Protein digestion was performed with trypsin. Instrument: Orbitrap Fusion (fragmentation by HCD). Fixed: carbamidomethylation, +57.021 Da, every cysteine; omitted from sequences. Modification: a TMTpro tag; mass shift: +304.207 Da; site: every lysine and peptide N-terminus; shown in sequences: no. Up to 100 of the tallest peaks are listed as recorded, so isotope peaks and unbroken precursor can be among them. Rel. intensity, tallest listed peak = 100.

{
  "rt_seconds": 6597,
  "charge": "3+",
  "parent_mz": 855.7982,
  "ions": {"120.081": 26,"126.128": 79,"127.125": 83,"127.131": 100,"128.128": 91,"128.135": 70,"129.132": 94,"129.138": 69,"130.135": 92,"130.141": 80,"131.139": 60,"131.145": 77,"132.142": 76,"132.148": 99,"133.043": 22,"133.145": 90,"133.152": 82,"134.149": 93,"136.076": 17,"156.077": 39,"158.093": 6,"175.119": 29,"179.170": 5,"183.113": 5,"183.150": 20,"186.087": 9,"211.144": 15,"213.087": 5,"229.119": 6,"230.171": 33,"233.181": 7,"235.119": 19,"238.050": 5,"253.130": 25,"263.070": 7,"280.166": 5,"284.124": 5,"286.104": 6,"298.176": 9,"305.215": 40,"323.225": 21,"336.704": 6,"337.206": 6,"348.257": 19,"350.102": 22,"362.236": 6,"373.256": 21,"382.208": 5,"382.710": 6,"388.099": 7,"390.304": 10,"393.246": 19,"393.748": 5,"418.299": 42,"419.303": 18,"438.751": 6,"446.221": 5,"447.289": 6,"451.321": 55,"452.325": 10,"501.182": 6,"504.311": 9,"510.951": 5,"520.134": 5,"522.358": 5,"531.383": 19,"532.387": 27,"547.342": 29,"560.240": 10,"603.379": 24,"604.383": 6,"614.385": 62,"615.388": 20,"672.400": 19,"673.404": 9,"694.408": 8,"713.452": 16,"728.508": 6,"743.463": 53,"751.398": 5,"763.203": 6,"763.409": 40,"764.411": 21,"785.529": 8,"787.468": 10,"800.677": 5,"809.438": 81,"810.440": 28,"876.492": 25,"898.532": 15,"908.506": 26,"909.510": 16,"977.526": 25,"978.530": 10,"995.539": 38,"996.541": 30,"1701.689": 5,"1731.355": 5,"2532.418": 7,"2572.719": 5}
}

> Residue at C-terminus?
Lysine, symbol K.

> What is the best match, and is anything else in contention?
LEFDVSPLSM(+15.99)DIGQVYK [secure]

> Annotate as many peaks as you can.
immonium F at 120.08, reporter at 126.13, reporter at 127.13, reporter at 127.13, reporter at 128.13, reporter at 128.14, reporter at 129.13, reporter at 129.14, reporter at 130.14, reporter at 130.14, reporter at 131.14, reporter at 131.15, reporter at 132.14, reporter at 132.15, reporter at 133.15, reporter at 133.15, reporter at 134.15, immonium Y at 136.08, int(SPL-H2O) at 280.17, int(SPL) at 298.18, tag ion at 305.22, int(SM(+15.99)D) at 350.10, a1 at 390.30, b1 at 418.30, b1 M+1 at 419.30, y1 at 451.32, y1 M+1 at 452.33, b2 at 547.34, int(PLSM(+15.99)D) at 560.24, y2 at 614.39, y2 M+1 at 615.39, b3 at 694.41, y3 at 713.45, b4 at 809.44, b4 M+1 at 810.44, y5 at 898.53, b5 at 908.51, b5 M+1 at 909.51, b6-H2O at 977.53, b6-H2O M+1 at 978.53, b6 at 995.54, b6 M+1 at 996.54

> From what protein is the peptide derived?
L-aminoadipate-semialdehyde dehydrogenase-phosphopantetheinyl transferase (Aasdhppt, B2RYJ4), residues 198 to 214; the same sequence is also encoded elsewhere (other genes: 1).